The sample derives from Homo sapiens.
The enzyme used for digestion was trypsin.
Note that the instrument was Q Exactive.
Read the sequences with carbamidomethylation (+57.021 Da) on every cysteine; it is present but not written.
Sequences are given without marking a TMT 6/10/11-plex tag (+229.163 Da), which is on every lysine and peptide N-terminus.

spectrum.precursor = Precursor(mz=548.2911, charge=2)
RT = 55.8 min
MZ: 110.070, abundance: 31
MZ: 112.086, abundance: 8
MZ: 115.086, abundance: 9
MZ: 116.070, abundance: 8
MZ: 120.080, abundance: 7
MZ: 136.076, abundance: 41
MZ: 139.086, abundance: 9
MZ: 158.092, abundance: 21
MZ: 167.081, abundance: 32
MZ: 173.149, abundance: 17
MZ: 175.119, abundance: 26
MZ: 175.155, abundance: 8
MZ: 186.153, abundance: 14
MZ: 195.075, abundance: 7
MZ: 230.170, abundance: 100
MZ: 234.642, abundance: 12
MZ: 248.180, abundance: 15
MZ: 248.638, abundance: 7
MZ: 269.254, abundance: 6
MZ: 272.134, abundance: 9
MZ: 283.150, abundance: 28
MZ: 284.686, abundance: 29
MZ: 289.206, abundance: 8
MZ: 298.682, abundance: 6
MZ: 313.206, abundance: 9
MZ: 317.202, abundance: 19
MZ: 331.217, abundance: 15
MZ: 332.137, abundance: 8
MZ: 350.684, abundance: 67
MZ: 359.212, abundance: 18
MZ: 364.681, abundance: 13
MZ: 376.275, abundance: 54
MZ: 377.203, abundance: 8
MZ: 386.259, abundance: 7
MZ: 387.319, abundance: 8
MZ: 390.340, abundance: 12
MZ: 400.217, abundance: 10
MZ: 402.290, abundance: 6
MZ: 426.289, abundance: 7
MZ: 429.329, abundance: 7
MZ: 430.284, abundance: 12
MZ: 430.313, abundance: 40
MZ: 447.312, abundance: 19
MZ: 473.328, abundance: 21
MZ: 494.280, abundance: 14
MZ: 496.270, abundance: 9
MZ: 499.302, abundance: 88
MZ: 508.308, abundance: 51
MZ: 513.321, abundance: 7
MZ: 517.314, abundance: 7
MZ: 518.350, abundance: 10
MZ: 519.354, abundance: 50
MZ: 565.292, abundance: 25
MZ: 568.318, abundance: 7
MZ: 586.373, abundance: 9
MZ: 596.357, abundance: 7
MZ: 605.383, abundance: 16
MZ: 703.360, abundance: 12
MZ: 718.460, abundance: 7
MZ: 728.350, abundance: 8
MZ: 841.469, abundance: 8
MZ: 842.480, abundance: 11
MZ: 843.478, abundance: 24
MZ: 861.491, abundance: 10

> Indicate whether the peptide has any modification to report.
Yes, it carries phosphorylation on S3.

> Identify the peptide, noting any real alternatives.
SLS(ph)PLGGR
How sure: 0.99
Other contenders: none

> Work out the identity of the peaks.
[(112.086, "imm R-NH3"), (158.092, "y1-NH3"), (175.119, "y1"), (230.170, "cleaved tag"), (272.134, "y3-NH3"), (289.206, "a1"), (317.202, "b1"), (402.290, "a2"), (430.284, "b2"), (499.302, "y5"), (568.318, "y6-H3PO4"), (596.357, "b4-H3PO4")]

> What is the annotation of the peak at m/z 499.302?
The signal at m/z 499.302 is annotated y5: the last 5 residues (PLGGR), charge 1+.